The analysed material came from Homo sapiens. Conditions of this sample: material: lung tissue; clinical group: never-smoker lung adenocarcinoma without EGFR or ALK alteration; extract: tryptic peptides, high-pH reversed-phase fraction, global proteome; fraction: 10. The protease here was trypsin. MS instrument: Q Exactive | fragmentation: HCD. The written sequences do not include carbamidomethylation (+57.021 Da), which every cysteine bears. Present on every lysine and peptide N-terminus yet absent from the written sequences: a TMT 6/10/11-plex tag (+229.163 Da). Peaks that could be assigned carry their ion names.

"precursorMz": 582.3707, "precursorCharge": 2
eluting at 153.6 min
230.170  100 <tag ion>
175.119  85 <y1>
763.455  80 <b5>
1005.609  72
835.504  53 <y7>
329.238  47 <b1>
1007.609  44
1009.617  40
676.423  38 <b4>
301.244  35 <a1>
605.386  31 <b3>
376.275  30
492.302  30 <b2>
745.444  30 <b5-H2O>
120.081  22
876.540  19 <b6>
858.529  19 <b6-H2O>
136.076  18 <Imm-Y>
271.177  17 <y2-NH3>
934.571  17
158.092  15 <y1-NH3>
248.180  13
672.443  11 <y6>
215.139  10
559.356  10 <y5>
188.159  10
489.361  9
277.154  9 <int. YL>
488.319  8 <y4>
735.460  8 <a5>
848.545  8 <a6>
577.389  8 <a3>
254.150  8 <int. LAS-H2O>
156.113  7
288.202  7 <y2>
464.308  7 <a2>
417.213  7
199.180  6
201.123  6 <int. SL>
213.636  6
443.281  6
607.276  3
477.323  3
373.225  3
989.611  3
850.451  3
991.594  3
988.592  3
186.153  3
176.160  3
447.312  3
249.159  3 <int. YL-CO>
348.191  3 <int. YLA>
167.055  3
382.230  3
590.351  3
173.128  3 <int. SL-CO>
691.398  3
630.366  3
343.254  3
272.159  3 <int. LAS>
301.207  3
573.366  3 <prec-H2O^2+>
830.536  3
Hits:
- VYLASLIR	almost certain, 99%
Chemical formula: C52[13C]4H95N12[15N]O13
Precursor mass error: -0.7 ppm
Cleavages seen: 7 of 7
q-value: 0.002
Order not shown by the fragments: none